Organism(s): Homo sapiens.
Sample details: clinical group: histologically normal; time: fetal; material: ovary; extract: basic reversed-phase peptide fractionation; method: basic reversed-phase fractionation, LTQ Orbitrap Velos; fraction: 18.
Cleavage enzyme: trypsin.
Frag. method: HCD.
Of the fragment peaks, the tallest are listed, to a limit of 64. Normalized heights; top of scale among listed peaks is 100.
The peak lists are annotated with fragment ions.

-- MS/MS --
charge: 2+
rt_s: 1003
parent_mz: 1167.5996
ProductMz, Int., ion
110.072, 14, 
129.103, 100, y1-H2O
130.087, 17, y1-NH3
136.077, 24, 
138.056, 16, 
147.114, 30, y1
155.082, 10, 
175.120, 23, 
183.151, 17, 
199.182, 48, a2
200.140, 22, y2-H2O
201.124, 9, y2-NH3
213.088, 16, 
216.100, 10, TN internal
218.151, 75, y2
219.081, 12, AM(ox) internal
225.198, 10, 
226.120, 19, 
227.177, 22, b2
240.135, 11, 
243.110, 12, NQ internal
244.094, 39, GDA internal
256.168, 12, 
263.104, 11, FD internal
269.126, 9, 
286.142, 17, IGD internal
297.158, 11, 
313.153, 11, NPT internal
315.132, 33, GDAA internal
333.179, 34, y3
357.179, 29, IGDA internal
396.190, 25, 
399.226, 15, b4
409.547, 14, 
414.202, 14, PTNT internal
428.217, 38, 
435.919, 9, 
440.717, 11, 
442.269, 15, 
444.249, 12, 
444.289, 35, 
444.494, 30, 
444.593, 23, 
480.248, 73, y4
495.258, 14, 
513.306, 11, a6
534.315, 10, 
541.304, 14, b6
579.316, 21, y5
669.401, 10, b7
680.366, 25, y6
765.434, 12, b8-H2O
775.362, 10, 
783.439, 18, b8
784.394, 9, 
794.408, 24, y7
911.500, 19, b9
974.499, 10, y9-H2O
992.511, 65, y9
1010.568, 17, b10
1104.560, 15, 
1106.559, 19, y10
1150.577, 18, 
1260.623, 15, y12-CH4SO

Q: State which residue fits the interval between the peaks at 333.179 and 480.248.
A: The step is 147.069; phenylalanine (F) has residue mass 147.068 and matches it.

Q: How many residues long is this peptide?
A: 22 residues long.

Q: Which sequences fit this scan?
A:
  LIGDAAKNQVAM(ox)NPTNTVFDAK (99%)

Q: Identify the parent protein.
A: Heat shock cognate 71 kDa protein (HSPA8, P11142), residues 50 to 71.

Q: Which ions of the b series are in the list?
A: b2, b4, b6, b7, b8, b9 and b10.